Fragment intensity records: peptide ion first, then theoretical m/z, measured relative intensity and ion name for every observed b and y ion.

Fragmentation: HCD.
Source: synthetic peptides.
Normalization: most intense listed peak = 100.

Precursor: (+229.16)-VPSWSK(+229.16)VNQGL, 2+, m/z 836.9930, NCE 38
132.102	1	y1
159.095	4	imm(W)
329.239	100	b1
426.291	2	b2
431.225	1	y4
513.323	3	b3
572.350	10	b6^2
621.884	6	b7^2
672.877	5	y10^2
678.906	10	b8^2
699.403	4	b4
742.935	6	b9^2
771.446	5	b10^2
786.435	3	b5
887.551	7	y6
974.583	9	y7
1160.662	4	y8
1247.695	3	y9
1344.747	40	y10

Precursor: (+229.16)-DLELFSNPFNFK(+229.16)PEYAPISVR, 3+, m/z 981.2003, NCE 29
175.119	22	y1
345.197	22	b1
571.356	11	y5
587.324	22	b3
694.909	11	y10^2
700.408	33	b4
768.443	11	y11^2
805.457	11	y7
847.476	22	b5
934.499	11	y8
947.525	44	y14^2
956.024	67	b12^2
1031.552	100	y9
1048.062	22	y16^2
1048.551	56	b7
1069.072	11	b14^2
1178.139	11	y18^2
1186.122	22	b16^2
1299.202	11	y20^2
1384.241	11	b20^2
1388.810	11	y10

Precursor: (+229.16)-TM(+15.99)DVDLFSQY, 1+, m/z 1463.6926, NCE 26
331.218	9	b1
478.253	8	b2
593.280	42	b3
692.349	29	b4
807.376	87	b5
920.460	72	b6
1067.528	100	b7
1154.560	40	b8
1282.619	61	b9

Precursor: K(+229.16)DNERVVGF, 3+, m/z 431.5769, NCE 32
166.086	89	y1
223.108	30	y2
436.743	93	b5^2
473.292	14	b2
486.277	43	b6^2
535.811	38	b7^2
564.322	100	b8^2
577.346	8	y5
706.388	7	y6
716.378	6	b4

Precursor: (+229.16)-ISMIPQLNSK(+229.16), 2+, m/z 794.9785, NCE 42
343.254	38	b1
376.276	17	y1
430.286	100	b2
463.308	20	y2
561.327	78	b3
577.351	19	y3
674.411	24	b4
690.435	14	y4
818.493	4	y5
899.522	4	b6
915.546	30	y6
1028.630	2	y7
1246.703	1	y9

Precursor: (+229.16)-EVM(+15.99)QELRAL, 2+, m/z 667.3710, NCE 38
132.102	7	y1
203.139	14	y2
359.213	62	b1
458.281	36	b2
472.324	100	y4
566.305	13	b7^2
601.367	7	y5
601.824	5	b8^2
605.317	15	b3
729.425	11	y6
733.375	11	b4
862.418	18	b5
876.461	3	y7
975.529	6	y8

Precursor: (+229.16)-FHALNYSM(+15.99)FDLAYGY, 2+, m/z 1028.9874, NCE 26
182.081	1	y1
239.103	3	y2
377.239	2	b1
402.166	6	y3
473.203	2	y4
514.298	3	b2
531.782	1	b7^2
585.335	3	b3
586.287	2	y5
605.300	9	b8^2
678.834	6	b9^2
698.419	6	b4
736.348	100	b10^2
792.890	63	b11^2
812.462	5	b5
828.408	66	b12^2
909.940	9	b13^2
938.451	8	b14^2
975.525	6	b6
1062.557	3	b7
1209.592	2	b8
1471.688	1	b10
1655.809	1	b12

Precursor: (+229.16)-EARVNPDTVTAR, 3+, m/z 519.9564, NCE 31
175.119	76	y1
246.156	8	y2
293.679	28	b3^2
347.204	16	y3
359.213	16	b1
380.203	20	y7^2
400.235	20	b5^2
430.250	12	b2
446.272	12	y4
506.275	100	b7^2

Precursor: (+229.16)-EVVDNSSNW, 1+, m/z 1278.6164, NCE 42
359.213	100	b1
458.281	39	b2
557.350	11	b3
672.377	29	b4
786.419	7	b5
873.452	2	b6